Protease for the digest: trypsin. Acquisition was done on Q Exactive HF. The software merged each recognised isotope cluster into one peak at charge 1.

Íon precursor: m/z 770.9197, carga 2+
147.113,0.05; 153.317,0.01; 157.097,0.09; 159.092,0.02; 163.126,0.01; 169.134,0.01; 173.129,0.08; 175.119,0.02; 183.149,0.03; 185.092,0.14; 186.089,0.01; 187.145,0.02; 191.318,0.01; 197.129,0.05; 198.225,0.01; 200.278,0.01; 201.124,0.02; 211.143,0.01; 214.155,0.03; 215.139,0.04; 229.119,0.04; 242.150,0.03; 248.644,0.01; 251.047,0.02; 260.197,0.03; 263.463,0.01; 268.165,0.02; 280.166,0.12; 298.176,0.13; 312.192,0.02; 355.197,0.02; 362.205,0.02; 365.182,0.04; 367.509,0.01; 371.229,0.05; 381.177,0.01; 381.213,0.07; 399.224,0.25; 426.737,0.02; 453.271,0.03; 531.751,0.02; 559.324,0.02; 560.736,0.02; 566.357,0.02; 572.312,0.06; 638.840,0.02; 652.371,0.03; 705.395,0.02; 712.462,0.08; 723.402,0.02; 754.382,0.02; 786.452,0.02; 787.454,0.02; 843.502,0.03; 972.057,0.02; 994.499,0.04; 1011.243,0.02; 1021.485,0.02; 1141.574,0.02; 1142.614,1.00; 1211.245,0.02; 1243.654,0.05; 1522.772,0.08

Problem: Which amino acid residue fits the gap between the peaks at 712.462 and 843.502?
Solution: A difference of 131.040 is observed; it matches methionine (M), residue mass 131.040.

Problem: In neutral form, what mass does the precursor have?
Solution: Computed: 1539.825 Da. Method: (m/z − 1.00728) × 2.

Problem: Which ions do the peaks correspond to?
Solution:
m/z 147.113: y1 +K
m/z 260.197: y2 +L
m/z 712.462: y6
m/z 843.502: y7 +M
m/z 1142.614: y10 +PSD
m/z 1243.654: y11 +T
m/z 185.092: b2 +SP
m/z 298.176: b3 +L
m/z 399.224: b4 +T
m/z 371.229: y3-H2O
m/z 280.166: b3-H2O
m/z 381.213: b4-H2O
m/z 157.097: a2
m/z 183.149: PL-CO internal
m/z 187.145: LT-CO internal
m/z 197.129: LT-H2O internal
m/z 211.143: PL internal
m/z 215.139: LT internal
m/z 312.192: PLT internal
m/z 453.271: PLLE internal
m/z 566.357: PLLEL internal

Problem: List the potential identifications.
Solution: SPLTPSDMPLLELK, probability 0.99

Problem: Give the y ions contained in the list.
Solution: y1, y2, y6, y7, y10 and y11.

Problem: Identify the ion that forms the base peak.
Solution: It is y10 at m/z 1142.614: the last 10 residues (PSDMPLLELK), charge 1+.

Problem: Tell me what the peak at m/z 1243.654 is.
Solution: m/z 1243.654 corresponds to y11, i.e. the last 11 residues (TPSDMPLLELK), charge 1+.